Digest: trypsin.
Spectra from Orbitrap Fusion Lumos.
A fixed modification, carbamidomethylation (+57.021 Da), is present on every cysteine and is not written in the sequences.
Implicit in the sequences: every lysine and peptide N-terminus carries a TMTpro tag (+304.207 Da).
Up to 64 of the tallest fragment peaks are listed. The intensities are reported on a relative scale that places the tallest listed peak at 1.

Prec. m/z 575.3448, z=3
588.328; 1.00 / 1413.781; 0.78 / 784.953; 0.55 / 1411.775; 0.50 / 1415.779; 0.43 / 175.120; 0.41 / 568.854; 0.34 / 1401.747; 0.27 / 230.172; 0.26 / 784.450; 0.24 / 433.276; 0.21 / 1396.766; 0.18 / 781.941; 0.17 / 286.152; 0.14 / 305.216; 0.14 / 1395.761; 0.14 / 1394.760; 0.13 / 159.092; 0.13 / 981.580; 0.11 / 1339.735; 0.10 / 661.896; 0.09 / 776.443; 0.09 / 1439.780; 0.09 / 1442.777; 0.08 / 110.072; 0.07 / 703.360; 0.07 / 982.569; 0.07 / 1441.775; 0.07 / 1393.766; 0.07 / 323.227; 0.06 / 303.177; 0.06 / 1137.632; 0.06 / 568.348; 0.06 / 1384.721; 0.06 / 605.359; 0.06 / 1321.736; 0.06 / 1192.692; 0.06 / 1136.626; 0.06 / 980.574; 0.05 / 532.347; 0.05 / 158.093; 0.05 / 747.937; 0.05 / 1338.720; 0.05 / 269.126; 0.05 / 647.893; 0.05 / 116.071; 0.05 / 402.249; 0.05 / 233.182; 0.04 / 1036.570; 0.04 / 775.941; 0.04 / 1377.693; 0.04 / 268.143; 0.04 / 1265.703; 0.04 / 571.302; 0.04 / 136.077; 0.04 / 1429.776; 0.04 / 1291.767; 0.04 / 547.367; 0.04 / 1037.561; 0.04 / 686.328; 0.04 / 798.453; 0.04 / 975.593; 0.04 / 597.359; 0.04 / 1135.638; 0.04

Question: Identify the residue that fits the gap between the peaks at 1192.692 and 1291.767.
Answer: The separation is 99.075, consistent with valine (V) at residue mass 99.068.

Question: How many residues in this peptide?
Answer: It has 9 residues.

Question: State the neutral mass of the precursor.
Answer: 1723.013 Da, found by subtracting 1.00728 from the m/z and multiplying the difference by 3.

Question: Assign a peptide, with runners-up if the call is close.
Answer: QVGKDWVQR
Probability correct: 0.99

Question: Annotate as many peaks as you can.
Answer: y1 at 175.120, y2 at 303.177, y3 at 402.249, y4 at 588.328, y5 at 703.360, y7 at 1192.692, y8 at 1291.767, b1 at 433.276, b2 at 532.347, b5++ at 568.854, b6++ at 661.896, y1-NH3 at 158.093, y2-NH3 at 286.152, y4-NH3 at 571.302, y5-NH3 at 686.328, GKD internal at 605.359, imm(W) at 159.092, cleaved tag at 305.216

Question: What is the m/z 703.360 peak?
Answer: m/z 703.360 is y5: the last 5 residues (DWVQR), charge 1+.

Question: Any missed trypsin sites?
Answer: The count is 1, after K4.

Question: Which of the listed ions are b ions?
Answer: b1, b2, b5 and b6.